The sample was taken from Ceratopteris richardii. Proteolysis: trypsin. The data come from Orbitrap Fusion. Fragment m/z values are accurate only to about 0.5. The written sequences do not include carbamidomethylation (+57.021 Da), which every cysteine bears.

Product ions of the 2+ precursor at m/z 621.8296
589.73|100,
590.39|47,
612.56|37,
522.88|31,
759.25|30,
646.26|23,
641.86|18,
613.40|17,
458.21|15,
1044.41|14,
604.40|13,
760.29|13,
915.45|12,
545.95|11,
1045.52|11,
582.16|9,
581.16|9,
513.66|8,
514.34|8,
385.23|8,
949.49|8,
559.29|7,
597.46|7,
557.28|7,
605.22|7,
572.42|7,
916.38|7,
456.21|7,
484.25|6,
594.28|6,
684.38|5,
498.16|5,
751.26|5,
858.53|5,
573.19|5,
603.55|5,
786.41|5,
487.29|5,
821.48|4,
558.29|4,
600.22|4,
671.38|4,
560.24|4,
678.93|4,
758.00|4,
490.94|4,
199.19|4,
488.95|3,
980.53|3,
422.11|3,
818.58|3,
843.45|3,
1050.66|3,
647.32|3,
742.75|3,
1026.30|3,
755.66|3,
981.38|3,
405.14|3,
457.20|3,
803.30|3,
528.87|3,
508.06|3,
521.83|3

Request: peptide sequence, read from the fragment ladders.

Precursor (2+) at m/z 621.8296: neutral mass 1241.645 Da.

y ladder, read from the C-terminal end, beginning with water plus a proton (19.018):
y? 422.11: +403.09 = residues not identified by this step
y? 559.29: +137.18 = H
y? 646.26: +86.97 = S
y? 759.25: +112.99 = L/I
y? 858.53: +99.28 = V
y? 915.45: +56.92 = G
y? 1044.41: +128.96 = E
Between the last y ion and the whole peptide (MH+): 198.24 = a gap, perhaps P + T, or V + V

We read the b series from the N-terminus, starting from a proton (1.007):
b2 199.19: +198.18 = a gap, perhaps P + T, or V + V
b? 385.23: +186.04 = a gap, perhaps W, or A + D, or E + G, or S + V
b? 484.25: +99.02 = V
b? 597.46: +113.21 = L/I
b? 684.38: +86.92 = S
b? 821.48: +137.10 = H
b? 949.49: +128.01 = K/Q
From: last b ion; to: whole peptide (MH+ - H2O); difference: 275.15 = a gap, perhaps C(+57.02) + D, or F + K/Q, or K/Q + M(+15.99)

The steps fix (198.18 Da)EGVLSH(K/Q)(275.15 Da), where a mass stands for residues that they leave open. Leu and Ile weigh the same, so both are written L.

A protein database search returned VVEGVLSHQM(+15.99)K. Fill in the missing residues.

VV weighs 198.137, for the gap of 198.18.
M(+15.99)K weighs 275.130, for the gap of 275.15.
The peptide's calculated mass is 1241.644 Da.

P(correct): 99%
Interpreted peaks:
m/z 422.11: y3
m/z 559.29: y4
m/z 646.26: y5
m/z 759.25: y6
m/z 858.53: y7
m/z 915.45: y8
m/z 458.21: y8++
m/z 1044.41: y9
m/z 522.88: y9++
m/z 199.19: b2
m/z 385.23: b4
m/z 484.25: b5
m/z 597.46: b6
m/z 684.38: b7
m/z 821.48: b8
m/z 949.49: b9
m/z 405.14: y3-NH3
m/z 513.66: y9-H2O++
m/z 456.21: a5
m/z 612.56: precursor-H2O++
m/z 647.32: y5 13C
m/z 760.29: y6 13C
m/z 916.38: y8 13C
m/z 1045.52: y9 13C